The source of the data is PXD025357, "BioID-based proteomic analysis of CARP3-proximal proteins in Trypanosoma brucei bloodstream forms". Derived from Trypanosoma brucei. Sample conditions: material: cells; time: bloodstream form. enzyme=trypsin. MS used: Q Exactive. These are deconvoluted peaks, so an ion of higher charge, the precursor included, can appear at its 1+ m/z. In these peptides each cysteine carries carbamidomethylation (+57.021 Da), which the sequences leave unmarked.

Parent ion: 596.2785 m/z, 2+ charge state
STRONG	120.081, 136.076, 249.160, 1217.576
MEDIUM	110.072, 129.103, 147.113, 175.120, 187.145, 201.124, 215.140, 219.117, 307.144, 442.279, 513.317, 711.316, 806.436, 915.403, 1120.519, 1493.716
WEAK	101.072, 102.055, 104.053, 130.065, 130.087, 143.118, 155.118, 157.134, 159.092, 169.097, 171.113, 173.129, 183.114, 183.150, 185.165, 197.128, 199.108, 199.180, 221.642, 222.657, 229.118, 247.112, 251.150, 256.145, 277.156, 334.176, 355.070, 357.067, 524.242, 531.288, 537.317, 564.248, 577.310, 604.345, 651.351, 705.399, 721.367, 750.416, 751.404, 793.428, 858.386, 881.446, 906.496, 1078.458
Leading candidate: LYGFFQECK
Conf.: 99%
Mods: only the fixed ones | Molecular formula: C56H78N12O15S | Calculated mass: 1190.5430 Da | Precursor error: -0.5 ppm | Matched intensity: 46% | Cleavages seen: 7 of 8 | Source protein: Serine/threonine-protein phosphatase (Tb04.29M18.230, Q583K6) | Taxon: Trypanosoma brucei | Neutral mass: 1190.542 Da | Residues the ladder does not order: Q6-E7
Annotated peaks: y1 +K at 147.11 | y2 +C at 307.14 | y4 +QE at 564.25 | y5 +F at 711.32 | y6 +F at 858.39 | y7 +G at 915.40 | y8 +Y at 1078.46 | b2 +LY at 277.16 | b3 +G at 334.18 | y1-H2O at 129.10 | y1-NH3 at 130.09 | a2 at 249.16 | imm(Q) at 101.07 | imm(E) at 102.06 | imm(F) at 120.08 | imm(Y) at 136.08